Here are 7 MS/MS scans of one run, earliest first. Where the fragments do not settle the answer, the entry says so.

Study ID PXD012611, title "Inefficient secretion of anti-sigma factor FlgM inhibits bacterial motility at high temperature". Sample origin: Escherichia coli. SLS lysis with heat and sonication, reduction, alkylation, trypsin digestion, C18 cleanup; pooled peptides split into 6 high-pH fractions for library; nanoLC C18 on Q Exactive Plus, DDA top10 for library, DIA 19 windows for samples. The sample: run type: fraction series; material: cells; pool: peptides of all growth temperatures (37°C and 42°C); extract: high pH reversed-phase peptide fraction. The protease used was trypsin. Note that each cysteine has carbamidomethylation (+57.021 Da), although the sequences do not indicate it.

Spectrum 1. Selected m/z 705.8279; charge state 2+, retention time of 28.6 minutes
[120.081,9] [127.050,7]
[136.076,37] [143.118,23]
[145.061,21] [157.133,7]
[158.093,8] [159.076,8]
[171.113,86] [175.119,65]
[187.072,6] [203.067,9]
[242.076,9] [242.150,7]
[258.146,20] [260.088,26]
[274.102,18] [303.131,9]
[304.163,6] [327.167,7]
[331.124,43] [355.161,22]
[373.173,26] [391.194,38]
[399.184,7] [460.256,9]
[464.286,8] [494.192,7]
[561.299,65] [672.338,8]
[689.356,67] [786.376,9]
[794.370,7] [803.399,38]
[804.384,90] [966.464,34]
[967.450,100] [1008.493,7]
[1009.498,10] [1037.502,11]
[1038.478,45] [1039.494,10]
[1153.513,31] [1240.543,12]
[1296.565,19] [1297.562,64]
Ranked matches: {"IGSDAYN[Deamidated]QGLSER": 0.95}
Error: -0.7 ppm | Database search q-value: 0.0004
Labelled peaks:
[120.081,9] [?] [127.050,7] [GS-H2O internal]
[136.076,37] [immonium Y] [143.118,23] [a2]
[145.061,21] [GS internal] [157.133,7] [?]
[158.093,8] [y1-NH3] [159.076,8] [DA-CO internal]
[171.113,86] [b2] [175.119,65] [y1]
[187.072,6] [DA internal] [203.067,9] [SD internal]
[242.076,9] [GSD-H2O internal] [242.150,7] [?]
[258.146,20] [b3] [260.088,26] [GSD internal]
[274.102,18] [SDA internal] [303.131,9] [?]
[304.163,6] [y2] [327.167,7] [?]
[331.124,43] [GSDA internal] [355.161,22] [b4-H2O]
[373.173,26] [b4] [391.194,38] [y3]
[399.184,7] [?] [460.256,9] [?]
[464.286,8] [?] [494.192,7] [?]
[561.299,65] [y5] [672.338,8] [y6-NH3]
[689.356,67] [y6] [786.376,9] [y7-H2O]
[794.370,7] [?] [803.399,38] [?]
[804.384,90] [y7] [966.464,34] [?]
[967.450,100] [y8] [1008.493,7] [?]
[1009.498,10] [?] [1037.502,11] [?]
[1038.478,45] [y9] [1039.494,10] [?]
[1153.513,31] [y10] [1240.543,12] [y11]
[1296.565,19] [?] [1297.562,64] [y12]

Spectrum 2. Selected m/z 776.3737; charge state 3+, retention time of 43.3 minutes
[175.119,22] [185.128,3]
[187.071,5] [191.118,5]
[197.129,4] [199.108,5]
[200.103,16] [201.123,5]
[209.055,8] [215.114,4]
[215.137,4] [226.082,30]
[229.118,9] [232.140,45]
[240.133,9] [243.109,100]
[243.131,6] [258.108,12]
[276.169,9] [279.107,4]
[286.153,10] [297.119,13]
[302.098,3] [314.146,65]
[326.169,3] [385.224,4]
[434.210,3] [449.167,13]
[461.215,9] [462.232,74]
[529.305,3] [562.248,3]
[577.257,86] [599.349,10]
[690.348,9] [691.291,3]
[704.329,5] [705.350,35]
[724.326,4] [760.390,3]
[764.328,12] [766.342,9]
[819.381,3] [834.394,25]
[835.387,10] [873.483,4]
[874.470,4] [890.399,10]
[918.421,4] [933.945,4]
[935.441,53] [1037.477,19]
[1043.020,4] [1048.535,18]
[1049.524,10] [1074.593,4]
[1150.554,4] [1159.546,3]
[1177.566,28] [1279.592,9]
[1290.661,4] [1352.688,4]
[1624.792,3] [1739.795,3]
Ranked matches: {"NQAFKN[Deamidated]GEFIEITEKDTEGR": 0.98}
Error: -3.6 ppm | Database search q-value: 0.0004
Labelled peaks:
[175.119,22] [y1] [185.128,3] [?]
[187.071,5] [GE internal] [191.118,5] [?]
[197.129,4] [IT-H2O internal] [199.108,5] [?]
[200.103,16] [QA internal] [201.123,5] [?]
[209.055,8] [?] [215.114,4] [a2]
[215.137,4] [IT internal] [226.082,30] [b2-NH3]
[229.118,9] [?] [232.140,45] [y2]
[240.133,9] [?] [243.109,100] [b2]
[243.131,6] [IE internal] [258.108,12] [?]
[276.169,9] [FK internal] [279.107,4] [?]
[286.153,10] [a3] [297.119,13] [b3-NH3]
[302.098,3] [N[Deamidated]GE internal] [314.146,65] [b3]
[326.169,3] [?] [385.224,4] [?]
[434.210,3] [?] [449.167,13] [N[Deamidated]GEF internal]
[461.215,9] [b4] [462.232,74] [y4]
[529.305,3] [?] [562.248,3] [?]
[577.257,86] [y5] [599.349,10] [?]
[690.348,9] [?] [691.291,3] [?]
[704.329,5] [b6] [705.350,35] [y6]
[724.326,4] [?] [760.390,3] [?]
[764.328,12] [?] [766.342,9] [?]
[819.381,3] [?] [834.394,25] [y7]
[835.387,10] [?] [873.483,4] [?]
[874.470,4] [?] [890.399,10] [b8]
[918.421,4] [y8-NH3] [933.945,4] [y16++]
[935.441,53] [y8] [1037.477,19] [b9]
[1043.020,4] [y18++] [1048.535,18] [y9]
[1049.524,10] [?] [1074.593,4] [?]
[1150.554,4] [b10] [1159.546,3] [y10-H2O]
[1177.566,28] [y10] [1279.592,9] [b11]
[1290.661,4] [y11] [1352.688,4] [?]
[1624.792,3] [?] [1739.795,3] [?]

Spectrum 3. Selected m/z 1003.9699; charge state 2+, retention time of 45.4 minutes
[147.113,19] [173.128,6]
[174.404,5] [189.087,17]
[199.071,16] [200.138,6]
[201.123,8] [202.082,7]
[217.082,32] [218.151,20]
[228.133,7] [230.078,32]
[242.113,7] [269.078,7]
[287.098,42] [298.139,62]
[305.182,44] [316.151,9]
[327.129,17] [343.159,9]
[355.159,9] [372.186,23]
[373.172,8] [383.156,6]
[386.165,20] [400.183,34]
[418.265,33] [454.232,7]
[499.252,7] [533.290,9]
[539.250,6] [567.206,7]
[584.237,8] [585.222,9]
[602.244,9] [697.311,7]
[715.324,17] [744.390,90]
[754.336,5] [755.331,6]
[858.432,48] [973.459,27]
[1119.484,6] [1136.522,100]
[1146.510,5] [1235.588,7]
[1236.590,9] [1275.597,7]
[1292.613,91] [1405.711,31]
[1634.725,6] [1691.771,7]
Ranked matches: {"DTVGNN[Deamidated]IGVYDNPNDLSAK": 0.50, "DTVGN[Deamidated]NIGVYDNPNDLSAK": 0.45}
The fragments leave the site open.
Labelled peaks for the leading candidate:
[147.113,19] [y1] [173.128,6] [?]
[174.404,5] [?] [189.087,17] [a2]
[199.071,16] [b2-H2O] [200.138,6] [y2-H2O]
[201.123,8] [y2-NH3] [202.082,7] [NN[Deamidated]-CO internal]
[217.082,32] [b2] [218.151,20] [y2]
[228.133,7] [?] [230.078,32] [NN[Deamidated] internal]
[242.113,7] [?] [269.078,7] [?]
[287.098,42] [GNN[Deamidated] internal] [298.139,62] [b3-H2O]
[305.182,44] [y3] [316.151,9] [b3]
[327.129,17] [DNP internal] [343.159,9] [NN[Deamidated]I internal]
[355.159,9] [b4-H2O] [372.186,23] [TVGN internal]
[373.172,8] [b4] [383.156,6] [?]
[386.165,20] [VGNN[Deamidated] internal] [400.183,34] [GNN[Deamidated]I internal]
[418.265,33] [y4] [454.232,7] [?]
[499.252,7] [?] [533.290,9] [y5]
[539.250,6] [?] [567.206,7] [?]
[584.237,8] [b6-H2O] [585.222,9] [?]
[602.244,9] [b6] [697.311,7] [b7-H2O]
[715.324,17] [b7] [744.390,90] [y7]
[754.336,5] [b8-H2O] [755.331,6] [?]
[858.432,48] [y8] [973.459,27] [y9]
[1119.484,6] [?] [1136.522,100] [y10]
[1146.510,5] [?] [1235.588,7] [y11]
[1236.590,9] [y11 isotope] [1275.597,7] [y12-NH3]
[1292.613,91] [y12] [1405.711,31] [?]
[1634.725,6] [?] [1691.771,7] [?]

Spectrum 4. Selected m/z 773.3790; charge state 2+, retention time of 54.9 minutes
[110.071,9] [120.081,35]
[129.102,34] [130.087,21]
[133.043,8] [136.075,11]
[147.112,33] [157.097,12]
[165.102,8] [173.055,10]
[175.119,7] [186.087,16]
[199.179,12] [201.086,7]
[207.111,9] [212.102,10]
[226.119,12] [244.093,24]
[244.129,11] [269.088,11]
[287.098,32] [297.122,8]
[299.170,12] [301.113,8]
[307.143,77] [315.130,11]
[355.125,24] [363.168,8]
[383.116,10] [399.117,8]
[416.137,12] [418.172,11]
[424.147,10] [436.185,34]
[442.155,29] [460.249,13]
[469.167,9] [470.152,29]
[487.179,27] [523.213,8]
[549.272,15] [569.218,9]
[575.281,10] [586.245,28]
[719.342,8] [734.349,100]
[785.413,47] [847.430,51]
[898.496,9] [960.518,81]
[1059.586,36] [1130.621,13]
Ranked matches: {"N[Deamidated]GNEAVLIGQLECK": 0.85, "NGN[Deamidated]EAVLIGQLECK": 0.05}
The fragments leave the site open.
Error: -4.5 ppm | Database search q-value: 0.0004
Labelled peaks for the leading candidate:
[110.071,9] [?] [120.081,35] [?]
[129.102,34] [y1-H2O] [130.087,21] [y1-NH3]
[133.043,8] [immonium C(cam)] [136.075,11] [?]
[147.112,33] [y1] [157.097,12] [?]
[165.102,8] [?] [173.055,10] [b2]
[175.119,7] [?] [186.087,16] [GQ internal]
[199.179,12] [?] [201.086,7] [EA internal]
[207.111,9] [?] [212.102,10] [?]
[226.119,12] [?] [244.093,24] [NE internal]
[244.129,11] [?] [269.088,11] [b3-H2O]
[287.098,32] [b3] [297.122,8] [?]
[299.170,12] [IGQ internal] [301.113,8] [GNE internal]
[307.143,77] [y2] [315.130,11] [NEA internal]
[355.125,24] [?] [363.168,8] [?]
[383.116,10] [?] [399.117,8] [b4-NH3]
[416.137,12] [b4] [418.172,11] [y3-H2O]
[424.147,10] [?] [436.185,34] [y3]
[442.155,29] [?] [460.249,13] [?]
[469.167,9] [b5-H2O] [470.152,29] [b5-NH3]
[487.179,27] [b5] [523.213,8] [?]
[549.272,15] [y4] [569.218,9] [b6-NH3]
[575.281,10] [?] [586.245,28] [b6]
[719.342,8] [?] [734.349,100] [y6]
[785.413,47] [?] [847.430,51] [y7]
[898.496,9] [?] [960.518,81] [y8]
[1059.586,36] [y9] [1130.621,13] [y10]

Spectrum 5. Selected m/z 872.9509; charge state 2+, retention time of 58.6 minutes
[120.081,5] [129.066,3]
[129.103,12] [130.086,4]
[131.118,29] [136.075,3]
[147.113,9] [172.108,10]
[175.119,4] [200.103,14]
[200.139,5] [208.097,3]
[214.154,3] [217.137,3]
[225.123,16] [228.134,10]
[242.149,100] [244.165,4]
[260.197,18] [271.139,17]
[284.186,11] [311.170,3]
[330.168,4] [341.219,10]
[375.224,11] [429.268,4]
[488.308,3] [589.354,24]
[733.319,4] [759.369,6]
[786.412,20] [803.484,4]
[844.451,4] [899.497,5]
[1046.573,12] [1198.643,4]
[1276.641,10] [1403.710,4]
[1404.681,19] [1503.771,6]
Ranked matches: {"IQVGAN[Deamidated]DN[Deamidated]QTITIDLK": 0.80, "IQVGAN[Deamidated]DNQ[Deamidated]TITIDLK": 0.15}
The fragments leave the site open.
Labelled peaks for the leading candidate:
[120.081,5] [?] [129.066,3] [GA internal]
[129.103,12] [y1-H2O] [130.086,4] [y1-NH3]
[131.118,29] [?] [136.075,3] [?]
[147.113,9] [y1] [172.108,10] [?]
[175.119,4] [?] [200.103,14] [?]
[200.139,5] [QV-CO internal] [208.097,3] [?]
[214.154,3] [a2] [217.137,3] [?]
[225.123,16] [b2-NH3] [228.134,10] [QV internal]
[242.149,100] [b2] [244.165,4] [?]
[260.197,18] [y2] [271.139,17] [?]
[284.186,11] [?] [311.170,3] [?]
[330.168,4] [TID internal] [341.219,10] [b3]
[375.224,11] [y3] [429.268,4] [TITI internal]
[488.308,3] [y4] [589.354,24] [y5]
[733.319,4] [?] [759.369,6] [?]
[786.412,20] [?] [803.484,4] [y7]
[844.451,4] [?] [899.497,5] [?]
[1046.573,12] [y9] [1198.643,4] [?]
[1276.641,10] [?] [1403.710,4] [?]
[1404.681,19] [y13] [1503.771,6] [?]

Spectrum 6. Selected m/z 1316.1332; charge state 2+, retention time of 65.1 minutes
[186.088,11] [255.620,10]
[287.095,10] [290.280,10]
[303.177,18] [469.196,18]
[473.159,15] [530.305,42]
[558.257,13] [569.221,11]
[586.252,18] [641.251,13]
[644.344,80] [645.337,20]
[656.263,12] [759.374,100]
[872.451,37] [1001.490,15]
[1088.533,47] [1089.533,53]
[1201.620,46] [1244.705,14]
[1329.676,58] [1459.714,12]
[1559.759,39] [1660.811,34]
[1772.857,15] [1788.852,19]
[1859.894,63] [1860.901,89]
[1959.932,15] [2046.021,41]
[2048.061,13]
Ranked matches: {"NAN[Deamidated]DGISVAQTTEGALSEINN[Deamidated]NLQR": 0.60, "NAN[Deamidated]DGISVAQTTEGALSEIN[Deamidated]NNLQR": 0.25, "N[Deamidated]ANDGISVAQTTEGALSEINN[Deamidated]NLQR": 0.05}
The fragments leave the site open.
Labelled peaks for the leading candidate:
[186.088,11] [b2] [255.620,10] [?]
[287.095,10] [?] [290.280,10] [?]
[303.177,18] [y2] [469.196,18] [?]
[473.159,15] [b5] [530.305,42] [y4]
[558.257,13] [?] [569.221,11] [b6-NH3]
[586.252,18] [b6] [641.251,13] [?]
[644.344,80] [?] [645.337,20] [y5]
[656.263,12] [b7-NH3] [759.374,100] [y6]
[872.451,37] [y7] [1001.490,15] [y8]
[1088.533,47] [y9] [1089.533,53] [y9 isotope]
[1201.620,46] [y10] [1244.705,14] [?]
[1329.676,58] [y12] [1459.714,12] [?]
[1559.759,39] [y14] [1660.811,34] [y15]
[1772.857,15] [?] [1788.852,19] [y16]
[1859.894,63] [y17] [1860.901,89] [y17 isotope]
[1959.932,15] [?] [2046.021,41] [y19]
[2048.061,13] [?]

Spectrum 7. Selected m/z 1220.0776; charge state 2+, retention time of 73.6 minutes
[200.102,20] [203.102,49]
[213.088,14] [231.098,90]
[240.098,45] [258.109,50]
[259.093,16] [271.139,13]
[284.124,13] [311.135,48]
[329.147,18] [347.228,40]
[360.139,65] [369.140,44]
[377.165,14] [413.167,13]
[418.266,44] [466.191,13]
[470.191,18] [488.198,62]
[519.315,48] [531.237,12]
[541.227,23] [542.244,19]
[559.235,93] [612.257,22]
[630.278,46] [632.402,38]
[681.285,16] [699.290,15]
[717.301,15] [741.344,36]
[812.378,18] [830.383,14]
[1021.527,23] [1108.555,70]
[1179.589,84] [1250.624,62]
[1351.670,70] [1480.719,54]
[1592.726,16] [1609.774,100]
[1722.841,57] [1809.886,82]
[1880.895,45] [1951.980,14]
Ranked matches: {"TEQ[Deamidated]QAASLEETAASMEQ[Deamidated]LTATVK": 0.98}
Error: +1.5 ppm | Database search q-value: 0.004
Labelled peaks:
[200.102,20] [QA internal] [203.102,49] [a2]
[213.088,14] [b2-H2O] [231.098,90] [b2]
[240.098,45] [?] [258.109,50] [Q[Deamidated]Q internal]
[259.093,16] [EQ[Deamidated] internal] [271.139,13] [QAA internal]
[284.124,13] [?] [311.135,48] [?]
[329.147,18] [Q[Deamidated]QA internal] [347.228,40] [y3]
[360.139,65] [b3] [369.140,44] [?]
[377.165,14] [?] [413.167,13] [?]
[418.266,44] [y4] [466.191,13] [?]
[470.191,18] [b4-H2O] [488.198,62] [b4]
[519.315,48] [y5] [531.237,12] [a5]
[541.227,23] [b5-H2O] [542.244,19] [?]
[559.235,93] [b5] [612.257,22] [b6-H2O]
[630.278,46] [b6] [632.402,38] [y6]
[681.285,16] [?] [699.290,15] [b7-H2O]
[717.301,15] [b7] [741.344,36] [?]
[812.378,18] [b8-H2O] [830.383,14] [b8]
[1021.527,23] [y9] [1108.555,70] [y10]
[1179.589,84] [y11] [1250.624,62] [y12]
[1351.670,70] [y13] [1480.719,54] [y14]
[1592.726,16] [y15-NH3] [1609.774,100] [y15]
[1722.841,57] [y16] [1809.886,82] [y17]
[1880.895,45] [y18] [1951.980,14] [y19]